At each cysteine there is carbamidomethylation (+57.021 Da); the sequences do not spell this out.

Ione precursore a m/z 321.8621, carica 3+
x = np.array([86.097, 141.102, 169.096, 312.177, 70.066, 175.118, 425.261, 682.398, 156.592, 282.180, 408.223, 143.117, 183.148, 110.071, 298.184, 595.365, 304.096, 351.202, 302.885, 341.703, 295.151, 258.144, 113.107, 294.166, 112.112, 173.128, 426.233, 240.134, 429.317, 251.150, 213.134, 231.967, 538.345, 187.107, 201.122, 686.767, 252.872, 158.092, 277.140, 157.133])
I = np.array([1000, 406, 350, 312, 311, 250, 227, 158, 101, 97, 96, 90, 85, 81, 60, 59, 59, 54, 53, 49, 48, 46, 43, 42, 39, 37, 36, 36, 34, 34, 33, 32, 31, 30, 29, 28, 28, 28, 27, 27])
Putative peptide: (+26.02)-AALSGLLHR, 0.85
PTMs: an acetaldehyde adduct on the N-terminus; Precursor error: -1.7 ppm; Cleavages seen: 7 of 8; Source protein: Trifunctional enzyme subunit beta, mitochondrial (Hadhb, Q99JY0); Position in protein: 83-91; Order not shown by the fragments: A1-A2
Peak identities: 86.097 imm(L/I); 141.102 a(2); 169.096 b(2); 312.177 y(2); 70.066 a(1); 175.118 y(1); 425.261 y(3); 682.398 y(6); 156.592 y(2)++; 282.180 b(3); 408.223 b(5)-H2O; 110.071 imm(H); 298.184 y(5)++; 595.365 y(5); 351.202 b(4)-H2O; 341.703 y(6)++; 295.151 y(2)-NH3; 258.144 internal LSG; 294.166 y(2)-H2O; 173.128 internal LS-CO; 426.233 b(5); 240.134 internal LSG-H2O; 251.150 internal LH; 213.134 y(3)++; 538.345 y(4); 201.122 internal LS; 158.092 y(1)-NH3

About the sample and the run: The sample material stems from Mus musculus. The sample was digested using trypsin. The instrument was Q Exactive, and the fragmentation method was HCD.